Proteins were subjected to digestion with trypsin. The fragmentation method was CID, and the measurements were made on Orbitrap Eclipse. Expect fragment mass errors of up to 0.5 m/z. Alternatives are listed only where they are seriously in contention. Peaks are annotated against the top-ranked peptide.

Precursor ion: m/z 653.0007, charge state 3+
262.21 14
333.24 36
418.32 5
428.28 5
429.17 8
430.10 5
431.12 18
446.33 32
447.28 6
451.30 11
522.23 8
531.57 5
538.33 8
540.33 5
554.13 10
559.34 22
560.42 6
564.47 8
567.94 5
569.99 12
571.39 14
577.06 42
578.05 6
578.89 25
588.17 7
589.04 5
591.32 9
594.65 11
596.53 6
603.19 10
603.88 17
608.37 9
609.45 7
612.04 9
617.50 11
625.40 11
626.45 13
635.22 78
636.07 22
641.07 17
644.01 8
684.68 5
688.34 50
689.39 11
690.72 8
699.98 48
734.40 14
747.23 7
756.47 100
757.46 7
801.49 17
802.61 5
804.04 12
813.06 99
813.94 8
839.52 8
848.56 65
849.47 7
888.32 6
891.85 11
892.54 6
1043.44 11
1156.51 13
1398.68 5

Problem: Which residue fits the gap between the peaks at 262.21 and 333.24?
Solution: For a gap of 71.03, the match is alanine (A), with residue mass 71.04.

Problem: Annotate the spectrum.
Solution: y2+ (262.21), y3+ (333.24), y4+ (446.33), y5+ (559.34), y6+ (688.34), y7+ (801.49), y13++ (734.40), b4+ (591.32), b7+ (892.54), b8+ (1043.44), b8++ (522.23), b9+ (1156.51), b9++ (578.89), b10++ (635.22), b11+ (1398.68), b11++ (699.98), b12++ (756.47), b13++ (813.06), b14++ (848.56), b15++ (891.85), y4-H2O+ (428.28), y4-NH3+ (429.17), y11-H2O++ (617.50), b9-H2O++ (569.99), b13-H2O++ (804.04), b14-H2O++ (839.52), y11++ or b10-H2O++ (626.45), y4+ M+1 (447.28), y5+ M+1 (560.42), y6+ M+1 (689.39), y7+ M+1 (802.61)

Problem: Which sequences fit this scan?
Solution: (tmtpro)-GAGTDEGC(triox)LIEILASR
Confidence: very likely

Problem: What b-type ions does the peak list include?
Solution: b4, b7, b8, b9, b10, b11, b12, b13, b14 and b15.

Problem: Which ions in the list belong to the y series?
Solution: y2, y3, y4, y5, y6, y7 and y13.